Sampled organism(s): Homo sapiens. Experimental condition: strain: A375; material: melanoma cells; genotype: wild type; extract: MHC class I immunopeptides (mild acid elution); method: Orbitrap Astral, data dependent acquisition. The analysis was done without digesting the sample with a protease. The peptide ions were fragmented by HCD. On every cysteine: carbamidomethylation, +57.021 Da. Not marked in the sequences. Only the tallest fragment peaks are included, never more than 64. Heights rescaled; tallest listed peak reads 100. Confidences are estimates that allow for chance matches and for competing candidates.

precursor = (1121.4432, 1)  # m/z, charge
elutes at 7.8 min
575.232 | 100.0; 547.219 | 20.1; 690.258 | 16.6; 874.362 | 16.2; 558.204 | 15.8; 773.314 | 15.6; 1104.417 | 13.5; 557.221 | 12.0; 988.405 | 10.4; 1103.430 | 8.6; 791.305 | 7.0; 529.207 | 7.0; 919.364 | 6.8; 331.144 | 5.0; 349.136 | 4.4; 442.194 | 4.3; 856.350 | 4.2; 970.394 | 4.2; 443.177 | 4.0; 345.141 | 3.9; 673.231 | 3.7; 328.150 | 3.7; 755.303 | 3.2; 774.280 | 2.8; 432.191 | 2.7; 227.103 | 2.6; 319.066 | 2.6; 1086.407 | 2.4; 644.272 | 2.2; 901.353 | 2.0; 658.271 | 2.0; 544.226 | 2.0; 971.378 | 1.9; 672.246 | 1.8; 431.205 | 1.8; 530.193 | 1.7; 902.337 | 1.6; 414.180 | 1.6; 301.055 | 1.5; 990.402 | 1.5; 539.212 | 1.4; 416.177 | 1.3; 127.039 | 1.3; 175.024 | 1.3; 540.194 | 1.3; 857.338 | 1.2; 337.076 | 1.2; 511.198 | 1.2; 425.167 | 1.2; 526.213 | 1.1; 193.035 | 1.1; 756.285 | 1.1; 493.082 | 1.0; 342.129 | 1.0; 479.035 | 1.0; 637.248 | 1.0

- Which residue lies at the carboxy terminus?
  D (aspartate).

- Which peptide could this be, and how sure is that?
  MAQTDPETND
Assignment confidence: near certain, 99%

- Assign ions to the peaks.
  y5	575.232
b5	547.219
y6	690.258
b8	874.362
y5-NH3	558.204
b7	773.314
precursor-NH3	1104.417
y5-H2O	557.221
b9	988.405
precursor-H2O	1103.430
y7	791.305
b5-H2O	529.207
y8	919.364
b3	331.144
y3	349.136
internal-QTDP	442.194
b8-H2O	856.350
b9-H2O	970.394
internal-TDPE	443.177
internal-QTD	345.141
y6-NH3	673.231
internal-PET	328.150
b7-H2O	755.303
y7-NH3	774.280
b4	432.191
internal-PE	227.103
b6	644.272
y8-H2O	901.353
b9-NH3	971.378
y6-H2O	672.246
b5-NH3	530.193
y8-NH3	902.337
y9	990.402
internal-AQTD	416.177
b8-NH3	857.338
b7-NH3	756.285
internal-DPE	342.129

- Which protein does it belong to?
  Chromatin target of PRMT1 protein (CHTOP, Q9Y3Y2), residues 239 to 248.

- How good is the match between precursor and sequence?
  Calculated m/z 1121.4415 implies an error of +1.5 ppm.